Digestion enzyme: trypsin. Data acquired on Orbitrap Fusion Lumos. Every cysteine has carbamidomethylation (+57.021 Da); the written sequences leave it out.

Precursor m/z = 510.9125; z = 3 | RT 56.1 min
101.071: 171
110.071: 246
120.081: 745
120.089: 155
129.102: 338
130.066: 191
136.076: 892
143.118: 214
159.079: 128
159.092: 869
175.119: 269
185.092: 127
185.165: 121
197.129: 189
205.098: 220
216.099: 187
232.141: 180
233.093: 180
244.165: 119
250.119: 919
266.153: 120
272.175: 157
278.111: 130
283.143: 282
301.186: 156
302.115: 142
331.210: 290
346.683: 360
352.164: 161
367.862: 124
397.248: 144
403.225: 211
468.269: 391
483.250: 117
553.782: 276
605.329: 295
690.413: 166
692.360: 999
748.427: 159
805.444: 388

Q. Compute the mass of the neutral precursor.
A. 1529.716 Da; that is (m/z − 1.00728) times 3.

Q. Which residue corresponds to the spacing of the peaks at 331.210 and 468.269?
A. The gap equals 137.059 and corresponds to histidine (H), which has a residue mass of 137.059.

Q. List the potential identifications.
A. NYFDWISHHVGR
Confidence in the match: 0.99

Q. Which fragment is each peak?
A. {"175.12": "y1", "232.14": "y2", "331.21": "y3", "468.27": "y4", "605.33": "y5", "692.36": "y6", "346.68": "y6^2", "805.44": "y7", "403.23": "y7^2", "553.78": "y9^2", "278.11": "b2", "250.12": "a2", "302.12": "internal DW", "110.07": "imm. H", "120.08": "imm. F", "136.08": "imm. Y", "159.09": "imm. W"}

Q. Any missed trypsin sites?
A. It has none.